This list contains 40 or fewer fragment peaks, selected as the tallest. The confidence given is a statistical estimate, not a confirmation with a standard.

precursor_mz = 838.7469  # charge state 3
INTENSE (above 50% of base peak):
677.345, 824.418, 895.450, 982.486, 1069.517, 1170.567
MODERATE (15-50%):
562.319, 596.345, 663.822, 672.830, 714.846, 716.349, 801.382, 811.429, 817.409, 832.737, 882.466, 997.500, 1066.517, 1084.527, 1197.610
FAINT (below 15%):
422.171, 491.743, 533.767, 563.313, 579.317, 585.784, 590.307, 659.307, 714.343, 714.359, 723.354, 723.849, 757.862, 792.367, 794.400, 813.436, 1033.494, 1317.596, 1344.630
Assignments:
562.319: y5
677.345: y6 +D
824.418: y7 +F
895.450: y8 +A
982.486: y9 +S
491.743: y9^2
1069.517: y10 +S
1170.567: y11 +T
585.784: y11^2
1344.630: b12
672.830: b12^2
723.354: b13^2 +T
663.822: b12-H2O^2
714.343: b13-H2O^2
714.846: b13-NH3^2
757.862: b14-H2O^2
801.382: b15-H2O^2
832.737: parent-H2O^3
Interpretation: LK[Formyl]DLNSQADSLMTSSAFDTSQVK, 0.10; LKDLNSQADS[Formyl]LMTSSAFDTSQVK, 0.10; LKDLNS[Formyl]QADSLMTSSAFDTSQVK, 0.10

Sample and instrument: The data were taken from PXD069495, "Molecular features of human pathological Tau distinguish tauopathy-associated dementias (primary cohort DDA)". Derived from Homo sapiens. Conditions of this sample: material: cerebral cortex; clinical group: Alzheimer disease; extract: sarkosyl-insoluble fraction. Peptides were produced with trypsin as the protease. For these measurements the instrument was timsTOF Pro.